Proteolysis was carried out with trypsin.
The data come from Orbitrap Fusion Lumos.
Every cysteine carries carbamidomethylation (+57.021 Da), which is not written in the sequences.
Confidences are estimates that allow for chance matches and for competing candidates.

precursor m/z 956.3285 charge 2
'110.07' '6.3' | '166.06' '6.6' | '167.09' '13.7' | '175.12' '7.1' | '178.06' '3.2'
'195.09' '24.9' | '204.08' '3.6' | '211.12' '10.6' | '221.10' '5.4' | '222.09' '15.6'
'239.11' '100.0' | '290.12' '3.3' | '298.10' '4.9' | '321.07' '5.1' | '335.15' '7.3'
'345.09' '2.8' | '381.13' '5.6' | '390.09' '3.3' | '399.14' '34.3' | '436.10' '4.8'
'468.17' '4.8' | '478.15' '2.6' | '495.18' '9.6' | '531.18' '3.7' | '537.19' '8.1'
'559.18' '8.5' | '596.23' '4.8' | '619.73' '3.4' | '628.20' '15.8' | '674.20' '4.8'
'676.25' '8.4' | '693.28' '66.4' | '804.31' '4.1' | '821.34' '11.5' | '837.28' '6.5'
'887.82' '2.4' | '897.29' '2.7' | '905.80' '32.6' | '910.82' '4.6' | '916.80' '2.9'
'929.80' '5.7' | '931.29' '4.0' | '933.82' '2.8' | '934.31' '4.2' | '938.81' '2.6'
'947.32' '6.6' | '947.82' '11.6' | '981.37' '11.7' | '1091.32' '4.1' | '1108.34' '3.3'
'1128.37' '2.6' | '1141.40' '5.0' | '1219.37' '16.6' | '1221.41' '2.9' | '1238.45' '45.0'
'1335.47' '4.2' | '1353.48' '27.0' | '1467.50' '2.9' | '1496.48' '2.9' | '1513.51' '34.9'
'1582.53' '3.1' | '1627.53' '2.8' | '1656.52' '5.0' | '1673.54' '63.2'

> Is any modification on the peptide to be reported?
Yes: formylation on S5.

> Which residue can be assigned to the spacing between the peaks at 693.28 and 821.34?
The gap amounts to 128.06; the matching residue is glutamine (Q) at residue mass 128.06.

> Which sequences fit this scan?
THCCS[Formyl]PCCQPTCCR
Est. probability: 90%
Other possibilities: nothing close

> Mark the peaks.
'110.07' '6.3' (imm(H)) | '166.06' '6.6' (?) | '167.09' '13.7' (?) | '175.12' '7.1' (y1) | '178.06' '3.2' (?)
'195.09' '24.9' (?) | '204.08' '3.6' (?) | '211.12' '10.6' (a2) | '221.10' '5.4' (b2-H2O) | '222.09' '15.6' (?)
'239.11' '100.0' (b2) | '290.12' '3.3' (?) | '298.10' '4.9' (internal-HC) | '321.07' '5.1' (internal-CC) | '335.15' '7.3' (y2)
'345.09' '2.8' (?) | '381.13' '5.6' (b3-H2O) | '390.09' '3.3' (?) | '399.14' '34.3' (b3) | '436.10' '4.8' (internal-CCS[Formyl])
'468.17' '4.8' (?) | '478.15' '2.6' (y3-NH3) | '495.18' '9.6' (y3) | '531.18' '3.7' (a4) | '537.19' '8.1' (?)
'559.18' '8.5' (b4) | '596.23' '4.8' (y4) | '619.73' '3.4' (y9^2) | '628.20' '15.8' (?) | '674.20' '4.8' (b5)
'676.25' '8.4' (y5-NH3) | '693.28' '66.4' (y5) | '804.31' '4.1' (y6-NH3) | '821.34' '11.5' (y6) | '837.28' '6.5' (y12^2)
'887.82' '2.4' (?) | '897.29' '2.7' (y13-NH3^2) | '905.80' '32.6' (y13^2) | '910.82' '4.6' (?) | '916.80' '2.9' (?)
'929.80' '5.7' (?) | '931.29' '4.0' (b7) | '933.82' '2.8' (?) | '934.31' '4.2' (?) | '938.81' '2.6' (?)
'947.32' '6.6' (precursor-H2O^2) | '947.82' '11.6' (precursor-NH3^2) | '981.37' '11.7' (y7) | '1091.32' '4.1' (b8) | '1108.34' '3.3' (?)
'1128.37' '2.6' (?) | '1141.40' '5.0' (y8) | '1219.37' '16.6' (b9) | '1221.41' '2.9' (?) | '1238.45' '45.0' (y9)
'1335.47' '4.2' (y10-H2O) | '1353.48' '27.0' (y10) | '1467.50' '2.9' (?) | '1496.48' '2.9' (y11-NH3) | '1513.51' '34.9' (y11)
'1582.53' '3.1' (?) | '1627.53' '2.8' (?) | '1656.52' '5.0' (y12-NH3) | '1673.54' '63.2' (y12)

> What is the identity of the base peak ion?
At m/z 239.11 the ion is b2, which denotes the first 2 residues (TH), charge 1+.

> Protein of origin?
Keratin-associated protein 9-3 (KRTAP9-3, Q9BYQ3), residues 2 to 15; number of other genes with the same peptide: 6.

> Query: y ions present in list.
y1, y2, y3, y4, y5, y6, y7, y8, y9, y10, y11, y12 and y13.

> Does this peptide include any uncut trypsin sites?
No missed cleavages.